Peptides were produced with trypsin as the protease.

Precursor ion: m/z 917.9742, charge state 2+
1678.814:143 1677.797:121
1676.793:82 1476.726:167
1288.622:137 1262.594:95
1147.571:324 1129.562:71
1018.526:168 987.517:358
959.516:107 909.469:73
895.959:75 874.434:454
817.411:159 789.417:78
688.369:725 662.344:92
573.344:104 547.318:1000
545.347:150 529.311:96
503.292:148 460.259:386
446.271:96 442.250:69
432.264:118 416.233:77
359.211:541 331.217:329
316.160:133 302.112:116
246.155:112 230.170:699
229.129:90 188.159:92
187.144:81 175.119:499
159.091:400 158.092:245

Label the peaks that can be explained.
175.12  y1+ +R
246.16  y2+ +A
446.27  y4+ +LS
547.32  y5+ +T
662.34  y6+ +D
1018.53  y9+ +GLW
1147.57  y10+ +E
1262.59  y11+ +D
1476.73  y13+ +TI
359.21  b1+ +(+229.16)-E
460.26  b2+ +T
573.34  b3+ +I
688.37  b4+ +D
817.41  b5+ +E
874.43  b6+ +G
987.52  b7+ +L
1288.62  b9+ +WD
158.09  y1-NH3+
229.13  y2-NH3+
316.16  y3-NH3+
529.31  y5-H2O+
1129.56  y10-H2O+
442.25  b2-H2O+
331.22  a1+
432.26  a2+
545.35  a3+
789.42  a5+
959.52  a7+
302.11  internal-WD
159.09  immonium W
230.17  whole tag

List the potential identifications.
- (+229.16)-ETIDEGLWDTLSAR	0.99

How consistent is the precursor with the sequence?
Calc. m/z 917.9729, error +1.5 ppm.

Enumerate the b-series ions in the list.
b1, b2, b3, b4, b5, b6, b7 and b9.

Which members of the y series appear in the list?
y1, y2, y4, y5, y6, y9, y10, y11 and y13.

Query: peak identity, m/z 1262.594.
m/z 1262.594 is due to y11+, that is, the last 11 residues (DEGLWDTLSAR), charge 1+.